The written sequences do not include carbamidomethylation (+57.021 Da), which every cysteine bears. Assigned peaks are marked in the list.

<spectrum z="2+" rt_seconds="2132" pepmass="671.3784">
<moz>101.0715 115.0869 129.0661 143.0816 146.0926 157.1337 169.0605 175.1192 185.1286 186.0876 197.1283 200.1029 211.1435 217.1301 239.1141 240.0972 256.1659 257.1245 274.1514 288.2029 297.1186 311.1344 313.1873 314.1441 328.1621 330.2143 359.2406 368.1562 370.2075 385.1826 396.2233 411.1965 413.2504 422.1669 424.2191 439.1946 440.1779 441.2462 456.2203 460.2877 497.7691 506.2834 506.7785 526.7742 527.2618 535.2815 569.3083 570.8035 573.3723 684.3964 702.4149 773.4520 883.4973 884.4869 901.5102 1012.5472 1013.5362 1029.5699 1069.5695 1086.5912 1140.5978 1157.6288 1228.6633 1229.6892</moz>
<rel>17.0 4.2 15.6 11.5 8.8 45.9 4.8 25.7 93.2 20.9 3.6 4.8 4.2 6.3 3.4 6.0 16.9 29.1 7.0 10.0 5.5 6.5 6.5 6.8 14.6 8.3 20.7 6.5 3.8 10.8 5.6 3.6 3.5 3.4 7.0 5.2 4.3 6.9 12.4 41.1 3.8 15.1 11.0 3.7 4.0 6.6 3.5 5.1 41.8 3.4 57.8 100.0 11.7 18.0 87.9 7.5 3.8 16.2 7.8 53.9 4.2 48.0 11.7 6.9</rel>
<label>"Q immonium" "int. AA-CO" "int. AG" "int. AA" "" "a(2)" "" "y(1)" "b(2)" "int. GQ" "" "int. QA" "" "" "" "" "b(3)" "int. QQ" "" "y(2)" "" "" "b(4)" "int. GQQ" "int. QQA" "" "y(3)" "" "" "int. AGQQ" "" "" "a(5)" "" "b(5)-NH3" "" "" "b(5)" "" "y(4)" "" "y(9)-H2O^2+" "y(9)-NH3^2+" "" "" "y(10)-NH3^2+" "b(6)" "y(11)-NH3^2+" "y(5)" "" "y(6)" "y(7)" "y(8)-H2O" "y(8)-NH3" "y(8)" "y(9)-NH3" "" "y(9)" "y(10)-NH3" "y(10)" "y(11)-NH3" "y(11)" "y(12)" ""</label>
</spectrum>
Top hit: IAAGQQAEITALR [99%]
Mods: none; Molecular formula: C57H100N18O19; Calculated monoisotopic mass: 1340.7412 Da; Intensity explained: 87%; Cleavages seen: 12 of 12; From protein: Probable allantoicase (alc, Q0RQQ6); Protein positions: 509-521; Organism: Frankia alni; Measured neutral mass: 1340.742 Da; Stretches of unproven order: none

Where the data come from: Sample species: Frankia alni ACN14a. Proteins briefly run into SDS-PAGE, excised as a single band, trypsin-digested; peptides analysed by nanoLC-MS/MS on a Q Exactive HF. Experimental condition: strain: ACN14a. enzyme=trypsin.